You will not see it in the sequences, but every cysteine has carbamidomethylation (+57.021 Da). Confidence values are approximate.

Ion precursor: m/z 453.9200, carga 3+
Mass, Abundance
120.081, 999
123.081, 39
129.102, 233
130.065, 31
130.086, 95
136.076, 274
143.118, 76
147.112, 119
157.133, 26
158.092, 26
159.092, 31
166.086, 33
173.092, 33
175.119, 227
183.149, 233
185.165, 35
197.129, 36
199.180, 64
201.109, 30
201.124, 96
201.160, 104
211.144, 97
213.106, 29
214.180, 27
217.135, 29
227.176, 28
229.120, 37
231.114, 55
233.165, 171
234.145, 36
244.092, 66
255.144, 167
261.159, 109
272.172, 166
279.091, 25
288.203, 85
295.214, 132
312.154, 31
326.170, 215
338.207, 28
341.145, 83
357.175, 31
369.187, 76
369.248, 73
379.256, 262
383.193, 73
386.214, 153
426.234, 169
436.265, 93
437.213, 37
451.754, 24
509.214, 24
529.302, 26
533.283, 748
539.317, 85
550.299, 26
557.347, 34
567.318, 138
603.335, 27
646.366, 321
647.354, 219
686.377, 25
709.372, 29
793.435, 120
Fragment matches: 120.081 is Imm-F, 158.092 is y1-NH3, 175.119 is y1, 183.149 is a2, 201.124 is internal IN(+0.98)-CO, 211.144 is b2, 229.120 is internal IN(+0.98), 233.165 is internal IF-CO, 244.092 is internal N(+0.98)GA, 255.144 is y2-NH3, 261.159 is internal IF, 272.172 is y2, 326.170 is b3, 357.175 is internal IN(+0.98)GA, 369.187 is y3-NH3, 383.193 is b4, 386.214 is y3, 533.283 is y4, 539.317 is a6, 567.318 is b6, 646.366 is y5, 793.435 is y6
Possible identities: {"PIN(+0.98)GAIFIFNPR": "90%"}
Mods: deamidation on N3
Calculated mass: 1358.7347 Da
Explained intensity: 60%
Species: Homo sapiens
Stretches of unproven order: P1-I2, A5-I6

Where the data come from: Sampled organism(s): Homo sapiens. The sample: run type: fraction series; strain: HEK293; material: cells; dose: 250 µg peptide; fraction: 05. The proteins had been digested by trypsin. Fragmentation = HCD.